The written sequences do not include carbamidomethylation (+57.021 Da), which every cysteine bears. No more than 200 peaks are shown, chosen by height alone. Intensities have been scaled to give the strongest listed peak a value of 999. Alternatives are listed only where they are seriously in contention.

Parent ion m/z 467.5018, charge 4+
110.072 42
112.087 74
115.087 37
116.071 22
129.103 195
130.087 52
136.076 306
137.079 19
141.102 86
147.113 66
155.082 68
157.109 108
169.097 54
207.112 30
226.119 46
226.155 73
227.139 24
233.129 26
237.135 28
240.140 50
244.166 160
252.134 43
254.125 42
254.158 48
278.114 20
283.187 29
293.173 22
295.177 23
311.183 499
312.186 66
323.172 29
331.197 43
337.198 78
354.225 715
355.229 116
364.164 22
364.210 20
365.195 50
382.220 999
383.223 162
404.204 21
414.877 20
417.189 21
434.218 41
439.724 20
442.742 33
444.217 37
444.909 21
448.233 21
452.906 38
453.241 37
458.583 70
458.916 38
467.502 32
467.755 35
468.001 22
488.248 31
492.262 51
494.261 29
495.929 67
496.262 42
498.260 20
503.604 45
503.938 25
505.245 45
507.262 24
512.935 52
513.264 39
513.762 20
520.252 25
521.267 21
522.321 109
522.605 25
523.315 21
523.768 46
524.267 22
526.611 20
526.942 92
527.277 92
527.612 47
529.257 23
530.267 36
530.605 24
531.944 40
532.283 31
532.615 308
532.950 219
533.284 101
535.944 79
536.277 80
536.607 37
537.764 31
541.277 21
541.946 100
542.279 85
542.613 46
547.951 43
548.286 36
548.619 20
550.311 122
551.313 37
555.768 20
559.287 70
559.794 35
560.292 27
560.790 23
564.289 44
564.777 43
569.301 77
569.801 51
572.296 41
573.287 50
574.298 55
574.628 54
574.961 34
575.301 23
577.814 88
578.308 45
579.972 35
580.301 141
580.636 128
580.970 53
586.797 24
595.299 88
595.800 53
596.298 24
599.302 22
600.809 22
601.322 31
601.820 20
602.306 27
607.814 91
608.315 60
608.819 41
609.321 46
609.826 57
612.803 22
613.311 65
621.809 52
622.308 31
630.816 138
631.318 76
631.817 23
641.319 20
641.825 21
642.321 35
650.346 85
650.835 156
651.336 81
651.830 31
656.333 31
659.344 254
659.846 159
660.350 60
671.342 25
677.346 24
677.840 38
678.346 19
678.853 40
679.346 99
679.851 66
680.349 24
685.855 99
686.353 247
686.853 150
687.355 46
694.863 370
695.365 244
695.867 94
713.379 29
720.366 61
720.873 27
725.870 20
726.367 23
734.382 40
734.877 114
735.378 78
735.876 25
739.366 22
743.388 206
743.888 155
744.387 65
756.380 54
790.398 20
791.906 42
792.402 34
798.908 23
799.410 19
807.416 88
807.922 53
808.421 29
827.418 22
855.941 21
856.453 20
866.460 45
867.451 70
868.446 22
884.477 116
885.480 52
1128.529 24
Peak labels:
147.11  y(1)+
244.17  y(2)+
331.20  y(3)+
494.26  y(4)+
884.48  y(7)+
442.74  y(7)++
577.81  y(9)++
659.34  y(10)++
694.86  y(11)++
743.39  y(12)++
495.93  y(12)+++
807.42  y(14)++
855.94  y(15)++
254.16  b(2)+
311.18  b(3)+
382.22  b(4)+
240.14  b(5)++
550.31  b(6)+
713.38  b(7)+
827.42  b(8)+
492.26  b(9)++
458.58  b(12)+++
512.94  b(13)+++
541.95  b(14)+++
574.30  b(15)+++
129.10  y(1)-H2O+
130.09  y(1)-NH3+
226.16  y(2)-H2O+
227.14  y(2)-NH3+
866.46  y(7)-H2O+
867.45  y(7)-NH3+
569.30  y(9)-NH3++
650.35  y(10)-H2O++
650.84  y(10)-NH3++
685.86  y(11)-H2O++
686.35  y(11)-NH3++
734.38  y(12)-H2O++
734.88  y(12)-NH3++
798.91  y(14)-NH3++
237.14  b(2)-NH3+
293.17  b(3)-H2O+
364.21  b(4)-H2O+
365.20  b(4)-NH3+
600.81  b(11)-NH3++
678.85  b(12)-NH3++
283.19  a(3)+
354.23  a(4)+
467.50  p++++
141.10  int(AP-CO)
155.08  int(PG)
169.10  int(AP)
226.12  int(PGA)
278.11  int(YN)
323.17  int(PGAP)
434.22  int(YNR)
602.31  int(PAYNR)
641.32  int(PHRYS)
110.07  immonium H
112.09  immonium R-NH3
136.08  immonium Y
137.08  immonium Y M+1
312.19  b(3)+ M+1
355.23  a(4)+ M+1
383.22  b(4)+ M+1
458.92  b(12)+++ M+1
467.76  p++++ M+1
496.26  y(12)+++ M+1
542.28  b(14)+++ M+1
542.61  b(14)+++ M+2
551.31  b(6)+ M+1
569.80  y(9)-NH3++ M+1
574.63  b(15)+++ M+1
574.96  b(15)+++ M+2
575.30  b(15)+++ M+3
651.34  y(10)-NH3++ M+1
659.85  y(10)++ M+1
660.35  y(10)++ M+2
686.85  y(11)-NH3++ M+1
687.36  y(11)-NH3++ M+2
695.37  y(11)++ M+1
695.87  y(11)++ M+2
735.38  y(12)-NH3++ M+1
735.88  y(12)-NH3++ M+2
743.89  y(12)++ M+1
744.39  y(12)++ M+2
799.41  y(14)-NH3++ M+1
807.92  y(14)++ M+1
808.42  y(14)++ M+2
868.45  y(7)-NH3+ M+1
885.48  y(7)+ M+1
Match: RPGAPAYNRPHRYSPK
Certainty: 99%
Mass error: +1.0 ppm | Share of listed intensity explained: 64% | Backbone bonds with an ion: 13 of 15 | Observed mass: 1865.978 Da | Order not fixed by the main ion series: P10-R12

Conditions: Recorded for this sample: run type: standard. The peptide ions were fragmented by HCD. Material: synthetic peptides.